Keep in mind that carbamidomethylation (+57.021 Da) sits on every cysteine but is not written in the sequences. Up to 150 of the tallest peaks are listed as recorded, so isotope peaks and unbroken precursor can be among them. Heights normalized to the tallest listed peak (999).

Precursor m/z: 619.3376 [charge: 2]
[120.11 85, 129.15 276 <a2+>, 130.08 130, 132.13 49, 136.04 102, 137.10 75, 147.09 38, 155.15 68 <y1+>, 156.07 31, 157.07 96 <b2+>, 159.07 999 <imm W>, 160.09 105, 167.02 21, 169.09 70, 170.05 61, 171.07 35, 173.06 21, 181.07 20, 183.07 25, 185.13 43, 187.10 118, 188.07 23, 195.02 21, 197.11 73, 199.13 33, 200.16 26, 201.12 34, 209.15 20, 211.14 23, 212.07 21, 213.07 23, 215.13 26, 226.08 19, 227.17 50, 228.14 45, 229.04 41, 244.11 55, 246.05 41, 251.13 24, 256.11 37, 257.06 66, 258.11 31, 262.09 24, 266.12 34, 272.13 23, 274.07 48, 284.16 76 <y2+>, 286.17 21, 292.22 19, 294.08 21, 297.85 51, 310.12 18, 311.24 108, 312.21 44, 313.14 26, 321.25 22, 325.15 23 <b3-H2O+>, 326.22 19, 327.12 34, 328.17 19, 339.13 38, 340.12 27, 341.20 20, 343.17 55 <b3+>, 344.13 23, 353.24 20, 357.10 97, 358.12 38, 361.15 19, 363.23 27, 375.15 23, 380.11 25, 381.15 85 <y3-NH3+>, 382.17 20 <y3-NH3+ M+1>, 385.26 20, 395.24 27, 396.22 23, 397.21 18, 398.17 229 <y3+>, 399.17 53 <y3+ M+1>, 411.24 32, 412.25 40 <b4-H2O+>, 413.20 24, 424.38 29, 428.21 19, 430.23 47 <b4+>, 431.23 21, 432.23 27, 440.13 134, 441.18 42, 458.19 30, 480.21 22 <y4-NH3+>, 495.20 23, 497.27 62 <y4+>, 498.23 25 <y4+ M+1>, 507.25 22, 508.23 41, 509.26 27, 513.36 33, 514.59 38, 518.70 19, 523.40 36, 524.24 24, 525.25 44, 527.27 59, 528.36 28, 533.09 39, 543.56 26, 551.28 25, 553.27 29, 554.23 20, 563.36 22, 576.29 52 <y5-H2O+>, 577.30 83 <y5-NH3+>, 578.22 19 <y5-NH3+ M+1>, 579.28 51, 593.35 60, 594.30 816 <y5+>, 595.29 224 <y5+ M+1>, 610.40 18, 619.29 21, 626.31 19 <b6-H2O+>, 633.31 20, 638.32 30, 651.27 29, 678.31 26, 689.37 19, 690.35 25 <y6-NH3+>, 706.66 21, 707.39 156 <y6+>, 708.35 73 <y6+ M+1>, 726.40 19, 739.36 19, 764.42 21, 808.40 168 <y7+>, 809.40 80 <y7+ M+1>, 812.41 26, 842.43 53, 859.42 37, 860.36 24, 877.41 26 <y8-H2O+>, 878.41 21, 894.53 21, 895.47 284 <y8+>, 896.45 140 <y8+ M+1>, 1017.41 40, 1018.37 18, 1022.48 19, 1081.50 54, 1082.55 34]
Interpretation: GVWSTLPVNEK(+8)
Probability: 0.99
Molecular formula: C50[13C]6H88N12[15N]2O17; Mass error: +1.0 ppm; Matched intensity: 50%; Bond coverage: 9 of 10; Source protein: YTH domain-containing protein 1 (YTHDC1, Q96MU7); Species: Homo sapiens; Measured neutral mass: 1236.661 Da

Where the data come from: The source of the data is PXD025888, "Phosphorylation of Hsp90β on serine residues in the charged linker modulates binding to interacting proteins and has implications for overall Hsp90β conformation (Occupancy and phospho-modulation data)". Taxon: Homo sapiens. The measurements were made on Orbitrap Fusion. Fragment tolerance: 0.5 m/z.